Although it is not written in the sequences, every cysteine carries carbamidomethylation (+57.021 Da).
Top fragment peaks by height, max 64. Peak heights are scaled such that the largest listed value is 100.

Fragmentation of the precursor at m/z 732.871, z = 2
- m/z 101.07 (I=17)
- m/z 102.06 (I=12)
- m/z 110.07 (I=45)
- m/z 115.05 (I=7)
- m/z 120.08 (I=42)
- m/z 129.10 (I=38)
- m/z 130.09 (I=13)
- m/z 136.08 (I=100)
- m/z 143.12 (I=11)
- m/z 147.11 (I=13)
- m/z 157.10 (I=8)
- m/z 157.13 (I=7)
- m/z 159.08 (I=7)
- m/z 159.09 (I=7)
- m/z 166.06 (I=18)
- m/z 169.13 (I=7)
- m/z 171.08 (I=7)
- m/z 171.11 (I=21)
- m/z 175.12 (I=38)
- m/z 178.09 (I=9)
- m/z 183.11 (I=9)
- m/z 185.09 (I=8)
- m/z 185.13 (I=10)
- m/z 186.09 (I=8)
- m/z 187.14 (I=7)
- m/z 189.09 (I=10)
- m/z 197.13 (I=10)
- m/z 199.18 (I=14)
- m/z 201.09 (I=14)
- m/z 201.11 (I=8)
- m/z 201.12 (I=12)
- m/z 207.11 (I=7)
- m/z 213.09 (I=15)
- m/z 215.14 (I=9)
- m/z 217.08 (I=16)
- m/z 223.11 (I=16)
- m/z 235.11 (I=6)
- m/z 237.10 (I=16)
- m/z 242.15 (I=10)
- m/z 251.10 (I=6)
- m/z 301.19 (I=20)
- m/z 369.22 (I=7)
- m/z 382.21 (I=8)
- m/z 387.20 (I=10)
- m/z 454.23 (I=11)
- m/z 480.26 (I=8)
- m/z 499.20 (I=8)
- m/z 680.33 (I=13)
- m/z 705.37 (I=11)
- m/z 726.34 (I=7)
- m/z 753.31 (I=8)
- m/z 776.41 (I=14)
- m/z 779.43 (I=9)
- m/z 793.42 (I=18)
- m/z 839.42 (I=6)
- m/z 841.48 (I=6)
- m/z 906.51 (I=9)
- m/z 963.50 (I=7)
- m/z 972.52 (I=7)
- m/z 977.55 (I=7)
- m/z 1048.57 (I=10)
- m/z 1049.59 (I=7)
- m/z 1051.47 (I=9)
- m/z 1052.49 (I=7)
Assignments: y1+ at 175.12; y4+ at 480.26; y6+ at 680.33; y7+ at 793.42; y8+ at 906.51; y9+ at 977.55; y10+ at 1048.57; b2+ at 217.08; a2+ at 189.09; immonium E at 102.06; immonium F at 120.08
First choice: SEAEAALIAETGFR
Est. probability: 99%
PTMs: none | Molecular formula: C63H101N17O23 | Species: Bordetella bronchiseptica | Measured neutral mass: 1463.727 Da | Residues whose order the peaks leave open: S1-E2, A3-E4, A9-E10, T11-F13

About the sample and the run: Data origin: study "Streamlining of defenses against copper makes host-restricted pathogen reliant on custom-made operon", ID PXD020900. The biological source of the sample is Bordetella bronchiseptica. Experimental condition: material: cells; medium: Stainer-Scholte medium. Proteins were subjected to digestion with trypsin. These spectra were measured on Q Exactive.